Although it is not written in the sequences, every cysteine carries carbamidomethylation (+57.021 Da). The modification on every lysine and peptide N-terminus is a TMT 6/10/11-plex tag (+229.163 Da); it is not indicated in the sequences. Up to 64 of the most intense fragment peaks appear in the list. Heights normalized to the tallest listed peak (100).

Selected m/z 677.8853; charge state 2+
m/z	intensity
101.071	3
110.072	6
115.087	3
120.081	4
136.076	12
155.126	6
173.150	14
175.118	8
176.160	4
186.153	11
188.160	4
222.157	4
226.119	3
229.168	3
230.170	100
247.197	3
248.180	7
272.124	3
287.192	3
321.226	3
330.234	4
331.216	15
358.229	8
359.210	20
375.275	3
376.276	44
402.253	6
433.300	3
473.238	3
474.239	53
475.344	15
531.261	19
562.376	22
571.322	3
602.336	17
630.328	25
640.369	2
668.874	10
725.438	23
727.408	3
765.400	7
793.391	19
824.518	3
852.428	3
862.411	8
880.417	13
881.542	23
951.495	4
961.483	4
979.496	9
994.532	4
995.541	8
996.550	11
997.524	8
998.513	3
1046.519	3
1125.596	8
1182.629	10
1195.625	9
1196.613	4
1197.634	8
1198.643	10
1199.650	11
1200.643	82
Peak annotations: y1+ = 376.276, y2+ = 475.344, y3+ = 562.376, y4+ = 725.438, y7+ = 996.550, b1+ = 359.210, b2+ = 474.239, b3+ = 531.261, b4+ = 630.328, b5+ = 793.391, b6+ = 880.417, b7+ = 979.496, b6-H2O+ = 862.411, b7-H2O+ = 961.483, a1+ = 331.216, a4+ = 602.336, a5+ = 765.400, a6+ = 852.428, a7+ = 951.495, p-H2O++ = 668.874, internal DGV = 272.124, imm Y = 136.076, tag ion = 230.170
Possible peptides: {"EDGVYSVK": "high"}
Modifications: only the fixed ones
Formula: C55[13C]8H101N11[15N]2O19
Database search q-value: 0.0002
Neutral mass: 1353.756 Da

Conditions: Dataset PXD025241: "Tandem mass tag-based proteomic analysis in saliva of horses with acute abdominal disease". Species: Equus caballus. Recorded for this sample: material: saliva; mixed conditions: acute abdominal disease and healthy horses with pooled internal standard. The peptides result from digestion with trypsin. MS/MS acquired on Q Exactive Plus.